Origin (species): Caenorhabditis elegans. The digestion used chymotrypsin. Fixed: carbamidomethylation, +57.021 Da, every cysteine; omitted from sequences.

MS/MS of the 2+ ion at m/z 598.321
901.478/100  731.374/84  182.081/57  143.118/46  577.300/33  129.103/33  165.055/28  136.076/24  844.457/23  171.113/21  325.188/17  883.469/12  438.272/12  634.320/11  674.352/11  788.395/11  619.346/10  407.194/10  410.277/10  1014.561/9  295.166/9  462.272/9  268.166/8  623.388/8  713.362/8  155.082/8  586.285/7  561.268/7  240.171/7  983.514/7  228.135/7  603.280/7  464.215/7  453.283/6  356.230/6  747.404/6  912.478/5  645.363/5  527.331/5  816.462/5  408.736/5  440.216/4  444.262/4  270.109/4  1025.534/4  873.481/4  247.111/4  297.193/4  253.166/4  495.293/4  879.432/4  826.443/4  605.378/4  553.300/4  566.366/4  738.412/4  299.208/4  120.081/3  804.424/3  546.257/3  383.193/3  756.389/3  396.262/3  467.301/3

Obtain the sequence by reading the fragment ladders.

Precursor record: m/z 598.321 | charge 2+ | neutral mass 1194.627 Da.

y ions, from the C-terminus, starting at water plus a proton (19.018):
y1 182.081: +163.063 = Y
y2 295.166: +113.085 = L/I
y ion 619.346: +324.180 = an open gap
y ion 1025.534: +406.188 = an open gap
MH+ minus the last y ion: 170.10 = a gap, perhaps A + V, or G + L/I

b fragments, read from the N-terminus, starting with one proton (1.007):
b2 171.113: +170.106 = a gap, perhaps A + V, or G + L/I
b3 299.208: +128.095 = K
b4 462.272: +163.064 = Y
b5 577.300: +115.028 = D
b6 674.352: +97.052 = P
b7 731.374: +57.022 = G
b8 844.457: +113.083 = L/I
b9 901.478: +57.021 = G
b10 1014.561: +113.083 = L/I
Last b ion to whole peptide (MH+, less water): 163.06 = Y

Together the steps give [170.106 Da]KYDPGLGLY, with each open stretch written as its mass. Each L may be isoleucine.

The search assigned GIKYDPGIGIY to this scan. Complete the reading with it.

The gap of 170.106 is GI, calculated 170.106.
Whole peptide: calculated 1194.628 Da, measured 1194.627.

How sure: 99%
Interpreted peaks: imm(Y) = 136.076; a2 = 143.118; int. PG = 155.082; b2 = 171.113; y1 = 182.081; int. GIG = 228.135; int. PGI = 268.166; int. DPG = 270.109; y2 = 295.166; b3 = 299.208; int. PGIG = 325.188; int. DPGI = 383.193; int. KYD = 407.194; int. PGIGI = 438.272; b4-H2O = 444.262; b4 = 462.272; b5 = 577.300; y6 = 619.346; b6 = 674.352; b7-H2O = 713.362; b7 = 731.374; a8 = 816.462; b8-H2O = 826.443; b8 = 844.457; a9 = 873.481; y8-H2O = 879.432; b9-H2O = 883.469; b9 = 901.478; b10 = 1014.561; y9 = 1025.534